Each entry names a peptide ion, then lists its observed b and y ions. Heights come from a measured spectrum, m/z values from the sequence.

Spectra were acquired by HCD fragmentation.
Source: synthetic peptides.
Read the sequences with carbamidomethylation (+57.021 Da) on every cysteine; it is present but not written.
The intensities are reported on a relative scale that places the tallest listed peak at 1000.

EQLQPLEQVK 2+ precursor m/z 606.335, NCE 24
147.11=40 "y1"
246.18=20 "y2"
258.11=140 "b2"
357.21=20 "y6 2+"
371.19=60 "b3"
374.24=30 "y3"
421.24=20 "y7 2+"
477.78=20 "y8 2+"
499.25=50 "b4"
503.28=40 "y4"
616.37=20 "y5"
713.42=1000 "y6"
841.48=120 "y7"
954.56=180 "y8"

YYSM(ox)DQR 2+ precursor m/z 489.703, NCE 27
175.12=40 "y1"
303.18=240 "y2"
326.64=40 "y5 2+"
327.13=160 "b2"
408.17=90 "y6 2+"
414.17=20 "b3"
418.20=40 "y3"
565.24=60 "y4"
652.27=1000 "y5"
676.23=20 "b5"
815.34=230 "y6"

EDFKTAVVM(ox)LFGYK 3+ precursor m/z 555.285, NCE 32
147.11=230 "y1"
245.08=90 "b2"
257.64=20 "y4 2+"
310.18=150 "y2"
314.18=20 "y5 2+"
367.20=490 "y3"
387.70=50 "y6 2+"
392.15=20 "b3"
437.23=160 "y7 2+"
445.73=10 "b8 2+"
514.27=750 "y4"
519.25=30 "b9 2+"
520.24=30 "b4"
522.28=20 "y9 2+"
621.29=40 "b5"
627.35=820 "y5"
636.85=90 "y11 2+"
692.33=190 "b6"
710.39=650 "y12 2+"
767.90=20 "y13 2+"
774.39=1000 "y6"
791.39=280 "b7"
873.45=480 "y7"
890.46=110 "b8"
972.52=50 "y8"
1037.50=30 "b9"
1043.56=30 "y9"
1144.61=60 "y10"
1150.58=10 "b10"

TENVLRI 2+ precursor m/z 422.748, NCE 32
132.10=30 "y1"
231.10=240 "b2"
288.20=170 "y2"
345.14=50 "b3"
357.20=10 "b6 2+"
401.29=260 "y3"
500.36=190 "y4"
614.40=1000 "y5"
743.44=160 "y6"

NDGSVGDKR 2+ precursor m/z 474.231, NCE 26
175.12=180 "y1"
230.08=600 "b2"
287.10=80 "b3"
303.21=960 "y2"
359.70=1000 "y7 2+"
374.13=220 "b4"
417.21=510 "y8 2+"
475.26=550 "y4"
574.33=460 "y5"
645.25=290 "b7"
661.36=320 "y6"
718.38=980 "y7"
833.41=50 "y8"

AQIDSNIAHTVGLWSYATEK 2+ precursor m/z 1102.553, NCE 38
147.11=270 "y1"
200.10=1000 "b2"
276.16=170 "y2"
313.19=140 "b3"
377.20=450 "y3"
428.21=40 "b4"
448.24=310 "y4"
611.30=230 "y5"
629.29=130 "b6"
698.34=290 "y6"
742.37=120 "b7"
884.41=160 "y7"
950.47=140 "b9"
997.50=70 "y8"
1051.52=70 "b10"
1054.52=160 "y9"
1150.59=50 "b11"
1153.59=70 "y10"
1207.61=130 "b12"
1320.69=60 "b13"
1391.70=50 "y12"
1462.73=50 "y13"

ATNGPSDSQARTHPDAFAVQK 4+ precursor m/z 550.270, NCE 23
147.11=32 "y1"
173.09=172 "b2"
287.14=21 "b3"
344.16=54 "b4"
438.23=108 "y8 2+"
519.27=65 "y14 3+"
557.61=43 "y15 3+"
586.62=32 "y16 3+"
618.97=409 "y17 3+"
637.98=602 "y18 3+"
641.97=11 "b19 3+"
662.31=32 "b13 2+"
676.00=1000 "y19 3+"
709.68=54 "y20 3+"
778.41=11 "y7"
875.46=11 "y8"

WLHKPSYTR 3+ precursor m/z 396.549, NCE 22
276.17=46 "y2"
300.17=77 "b2"
312.16=154 "y5 2+"
376.21=108 "y6 2+"
437.23=31 "b3"
439.23=62 "y3"
444.74=1000 "y7 2+"
501.28=492 "y8 2+"
526.26=62 "y4"
565.32=15 "b4"
623.31=477 "y5"
751.41=77 "y6"

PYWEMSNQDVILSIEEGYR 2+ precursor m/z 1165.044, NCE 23
175.12=230 "y1"
261.12=110 "b2"
338.18=30 "y2"
395.20=260 "y3"
447.20=160 "b3"
524.25=220 "y4"
576.25=340 "b4"
653.29=610 "y5"
707.29=310 "b5"
766.37=250 "y6"
794.32=140 "b6"
853.41=1000 "y7"
908.36=90 "b7"
966.49=800 "y8"
1034.99=240 "y17 2+"
1036.42=150 "b8"
1079.57=590 "y9"
1151.45=140 "b9"
1178.64=170 "y10"
1250.51=280 "b10"
1293.67=210 "y11"
1363.60=380 "b11"
1421.73=110 "y12"
1476.68=260 "b12"
1535.77=100 "y13"
1563.71=50 "b13"
1622.80=140 "y14"
1753.84=30 "y15"
1882.89=20 "y16"

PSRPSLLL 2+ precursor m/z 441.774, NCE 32
132.10=240 "y1"
185.09=10 "b2"
245.19=110 "y2"
263.14=50 "b5 2+"
319.68=130 "b6 2+"
341.19=100 "b3"
376.23=40 "b7 2+"
525.28=190 "b5"
638.36=1000 "b6"
698.46=20 "y6"
751.45=310 "b7"
785.49=110 "y7"

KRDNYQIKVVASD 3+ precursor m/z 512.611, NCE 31
134.04=830 "y1"
200.62=10 "b3 2+"
221.08=1000 "y2"
257.64=20 "b4 2+"
285.20=20 "b2"
292.11=70 "y3"
339.17=70 "b5 2+"
400.23=80 "b3"
403.20=130 "b6 2+"
459.74=100 "b7 2+"
490.25=20 "y5"
514.27=60 "b4"
523.79=210 "b8 2+"
573.32=420 "b9 2+"
618.35=100 "y6"
622.86=380 "b10 2+"
626.31=30 "y11 2+"
658.38=590 "b11 2+"
677.34=70 "b5"
701.89=240 "b12 2+"
731.43=130 "y7"
805.40=120 "b6"
918.48=210 "b7"
1046.57=30 "b8"

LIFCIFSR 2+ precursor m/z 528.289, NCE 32
175.12=60 "y1"
227.18=290 "b2"
262.15=40 "y2"
341.67=10 "y5 2+"
374.24=30 "b3"
409.22=210 "y3"
415.20=40 "y6 2+"
522.30=250 "y4"
534.27=20 "b4"
682.33=400 "y5"
829.40=1000 "y6"
942.49=90 "y7"

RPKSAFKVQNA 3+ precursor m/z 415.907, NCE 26
204.10=240 "y2"
235.15=150 "b4 2+"
254.16=450 "b2"
270.67=180 "b5 2+"
332.16=40 "y3"
344.20=160 "b6 2+"
353.70=20 "y6 2+"
382.26=700 "b3"
389.22=140 "y7 2+"
408.25=250 "b7 2+"
431.22=20 "y4"
457.78=350 "b8 2+"
469.29=110 "b4"
496.78=50 "y9 2+"
521.81=1000 "b9 2+"
540.33=120 "b5"
559.32=230 "y5"
578.83=390 "b10 2+"
687.39=170 "b6"
706.39=290 "y6"
777.43=90 "y7"
815.49=80 "b7"
864.46=40 "y8"
914.56=40 "b8"

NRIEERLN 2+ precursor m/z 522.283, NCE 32
133.06=167 "y1"
271.15=167 "b2"
399.71=583 "b6 2+"
402.25=167 "y3"
456.26=167 "b7 2+"
465.26=1000 "y7 2+"
513.28=500 "b4"
531.29=333 "y4"
642.32=167 "b5"
660.33=250 "y5"
773.42=333 "y6"